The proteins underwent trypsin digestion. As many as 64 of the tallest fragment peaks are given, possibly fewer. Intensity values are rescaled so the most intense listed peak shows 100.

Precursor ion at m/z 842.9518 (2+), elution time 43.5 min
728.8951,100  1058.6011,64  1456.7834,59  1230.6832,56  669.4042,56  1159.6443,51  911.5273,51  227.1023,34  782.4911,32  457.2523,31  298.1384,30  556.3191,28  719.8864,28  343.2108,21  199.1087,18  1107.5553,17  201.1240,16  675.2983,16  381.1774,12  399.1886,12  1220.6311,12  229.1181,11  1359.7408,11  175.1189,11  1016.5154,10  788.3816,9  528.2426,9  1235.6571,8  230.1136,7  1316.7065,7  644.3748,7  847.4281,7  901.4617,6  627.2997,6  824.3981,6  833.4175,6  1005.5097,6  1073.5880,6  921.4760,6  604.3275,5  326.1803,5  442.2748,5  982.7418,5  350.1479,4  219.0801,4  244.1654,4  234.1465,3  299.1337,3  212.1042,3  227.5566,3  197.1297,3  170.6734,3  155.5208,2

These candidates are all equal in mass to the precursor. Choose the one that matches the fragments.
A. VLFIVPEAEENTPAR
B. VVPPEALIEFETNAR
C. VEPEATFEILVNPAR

(C)

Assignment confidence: 0.99
Annotated peaks: 175.1189 -> y_1; 199.1087 -> internal EP-CO; 201.1240 -> a_2; 212.1042 -> internal NP; 227.1023 -> internal EP; 229.1181 -> b_2; 298.1384 -> internal PEA; 326.1803 -> y_3-NH3; 343.2108 -> y_3; 399.1886 -> internal PEAT; 457.2523 -> y_4; 556.3191 -> y_5; 627.2997 -> b_6; 669.4042 -> y_6; 675.2983 -> internal PEATFE; 719.8864 -> y_13-H2O(2+); 728.8951 -> y_13(2+); 782.4911 -> y_7; 911.5273 -> y_8; 1058.6011 -> y_9; 1159.6443 -> y_10; 1230.6832 -> y_11; 1359.7408 -> y_12; 1456.7834 -> y_13